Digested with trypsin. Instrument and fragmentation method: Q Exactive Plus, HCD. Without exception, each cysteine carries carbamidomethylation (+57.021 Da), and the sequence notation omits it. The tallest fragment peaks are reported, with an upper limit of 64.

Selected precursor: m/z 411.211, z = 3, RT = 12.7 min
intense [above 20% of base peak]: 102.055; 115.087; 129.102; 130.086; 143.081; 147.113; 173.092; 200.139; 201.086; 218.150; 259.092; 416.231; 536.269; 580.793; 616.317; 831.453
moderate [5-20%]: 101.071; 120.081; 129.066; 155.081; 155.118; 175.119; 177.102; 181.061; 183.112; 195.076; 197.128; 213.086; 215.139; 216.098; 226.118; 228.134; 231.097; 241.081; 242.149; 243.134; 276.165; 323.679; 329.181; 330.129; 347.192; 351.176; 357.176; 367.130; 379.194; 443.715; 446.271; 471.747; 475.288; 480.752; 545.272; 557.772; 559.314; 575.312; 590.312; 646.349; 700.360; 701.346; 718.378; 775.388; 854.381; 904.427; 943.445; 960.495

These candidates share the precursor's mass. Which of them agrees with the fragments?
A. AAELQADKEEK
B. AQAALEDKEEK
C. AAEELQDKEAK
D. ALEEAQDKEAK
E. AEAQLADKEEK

C. Count the b and y ions that match: 6 for A, 2 for B, 13 for C, 7 for D and 5 for E.

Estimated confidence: almost certain, 99%
Peak assignments: 115.087 [a2], 129.102 [y1-H2O], 143.081 [b2], 147.113 [y1], 102.055 [immonium E], 536.269 [y9-H2O^2], 218.150 [y2], 173.092 [internal AE-CO], 200.139 [y2-H2O], 130.086 [y1-NH3], 201.086 [internal AE], 831.453 [y7], 259.092 [internal EE], 416.231 [y7^2], 580.793 [y10^2], 718.378 [y6], 215.139 [internal EL-CO], 101.071 [immonium Q], 471.747 [y8-H2O^2], 475.288 [y4], 590.312 [y5], 545.272 [y9^2], 231.097 [internal EE-CO], 701.346 [y6-NH3], 241.081 [internal EE-H2O], 330.129 [internal AEE], 329.181 [y3-H2O], 347.192 [y3], 480.752 [y8^2], 243.134 [internal EL], 960.495 [y8], 700.360 [y6-H2O], 242.149 [internal LQ], 357.176 [internal LQD], 351.176 [y6-NH3^2]
Likely co-fragmented peptide: TNLEEAEGNKK, 3+, precursor 411.54. Ions: 216.098 [b2], 446.271 [y4], 575.312 [y5], 646.349 [y6], 775.388 [y7]